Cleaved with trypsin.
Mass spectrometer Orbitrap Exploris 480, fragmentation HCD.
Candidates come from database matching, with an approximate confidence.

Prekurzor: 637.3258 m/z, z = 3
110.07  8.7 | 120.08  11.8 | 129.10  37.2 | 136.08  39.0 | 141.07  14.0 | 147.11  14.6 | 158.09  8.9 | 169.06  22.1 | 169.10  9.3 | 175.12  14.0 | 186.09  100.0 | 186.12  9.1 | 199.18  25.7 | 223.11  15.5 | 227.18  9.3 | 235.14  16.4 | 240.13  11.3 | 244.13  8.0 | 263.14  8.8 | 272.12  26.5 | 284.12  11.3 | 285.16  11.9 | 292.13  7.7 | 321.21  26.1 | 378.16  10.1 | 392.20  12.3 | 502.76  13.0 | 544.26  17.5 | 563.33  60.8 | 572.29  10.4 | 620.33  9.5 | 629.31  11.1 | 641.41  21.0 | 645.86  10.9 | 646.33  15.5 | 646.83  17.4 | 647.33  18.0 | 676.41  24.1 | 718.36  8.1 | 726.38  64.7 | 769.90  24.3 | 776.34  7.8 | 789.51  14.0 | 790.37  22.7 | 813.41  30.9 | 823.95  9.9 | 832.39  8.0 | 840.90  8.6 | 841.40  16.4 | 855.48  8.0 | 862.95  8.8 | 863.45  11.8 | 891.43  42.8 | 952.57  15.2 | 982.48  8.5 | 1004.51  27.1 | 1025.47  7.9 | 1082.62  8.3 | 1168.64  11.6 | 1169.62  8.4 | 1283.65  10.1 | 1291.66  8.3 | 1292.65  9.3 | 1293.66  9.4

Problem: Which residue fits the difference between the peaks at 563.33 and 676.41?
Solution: Measured gap 113.08 versus residue mass 113.08: a match to leucine or isoleucine (L/I).

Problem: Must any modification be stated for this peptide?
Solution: No, none to report.

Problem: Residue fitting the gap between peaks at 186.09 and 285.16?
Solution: Observed 99.07, residue mass 99.07, matched to valine (V).

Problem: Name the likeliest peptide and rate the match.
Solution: ANVSSPADSEYLLPYRK (almost certain)

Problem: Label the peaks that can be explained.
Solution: 186.09 is b2 | 726.38 is y12(2+) | 563.33 is y4 | 136.08 is Y immonium | 129.10 is y1-H2O | 813.41 is y14(2+) | 272.12 is internal-SSP | 199.18 is internal-LL-CO | 769.90 is y13(2+) | 676.41 is y5 | 169.06 is b2-NH3 | 952.57 is y7 | 147.11 is y1 | 285.16 is b3 | 863.45 is y15(2+)+i | 1168.64 is y9 | 284.12 is internal-PAD | 1283.65 is y10 | 227.18 is internal-LL | 169.10 is internal-PA | 158.09 is a2 | 862.95 is y15(2+)